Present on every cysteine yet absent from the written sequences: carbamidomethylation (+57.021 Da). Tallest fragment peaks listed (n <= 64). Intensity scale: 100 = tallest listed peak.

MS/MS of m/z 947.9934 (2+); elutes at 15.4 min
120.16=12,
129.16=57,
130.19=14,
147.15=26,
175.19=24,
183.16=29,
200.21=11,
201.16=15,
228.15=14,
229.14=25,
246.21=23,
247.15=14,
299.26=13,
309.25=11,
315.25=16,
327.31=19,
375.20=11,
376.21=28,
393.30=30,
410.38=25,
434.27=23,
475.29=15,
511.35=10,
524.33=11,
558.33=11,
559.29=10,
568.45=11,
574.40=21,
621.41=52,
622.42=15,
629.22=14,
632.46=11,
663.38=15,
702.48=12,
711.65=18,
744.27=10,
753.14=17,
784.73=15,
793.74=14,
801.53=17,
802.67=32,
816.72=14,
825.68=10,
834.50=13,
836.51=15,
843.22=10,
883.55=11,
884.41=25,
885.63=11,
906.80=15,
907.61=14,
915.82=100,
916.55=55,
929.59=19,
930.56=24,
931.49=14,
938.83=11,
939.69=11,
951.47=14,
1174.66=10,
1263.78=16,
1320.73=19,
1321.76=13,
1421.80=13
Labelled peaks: 120.16 immonium F; 129.16 y1-18; 147.15 y1; 200.21 a2; 228.15 b2; 246.21 y2; 299.26 a3; 309.25 b3-18; 327.31 b3; 375.20 y3-18; 393.30 y3; 524.33 y4; 558.33 b5-17; 621.41 y5; 622.42 y5 M+1; 632.46 b6 or y11^2; 711.65 y13^2; 825.68 b15^2 or y15-18^2; 834.50 y15^2; 836.51 y7; 916.55 a9; 951.47 y8; 1263.78 y11; 1320.73 y12; 1321.76 y12 M+1; 1421.80 y13
Ranked matches: {"KVVM[Oxidation]TGPSKDNTPMFVK": "secure, 99%"}
Calculated monoisotopic mass: 1893.9692 Da | Explained intensity: 42% | Backbone bonds with an ion: 12 of 16 | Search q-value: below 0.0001 | Source protein: Glyceraldehyde-3-phosphate dehydrogenase A (gapA, P0A9B4) | Species: Escherichia coli | Order not shown by the fragments: K1-V2, P7-K9, N11-T12

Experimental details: The specimen is from Escherichia coli. The sample: material: cell pellet; medium: Mueller-Hinton II broth; time: overnight culture. The protease used was trypsin. Fragmentation by HCD; spectra measured on Orbitrap Fusion Lumos. Fragment m/z values are accurate only to about 0.5.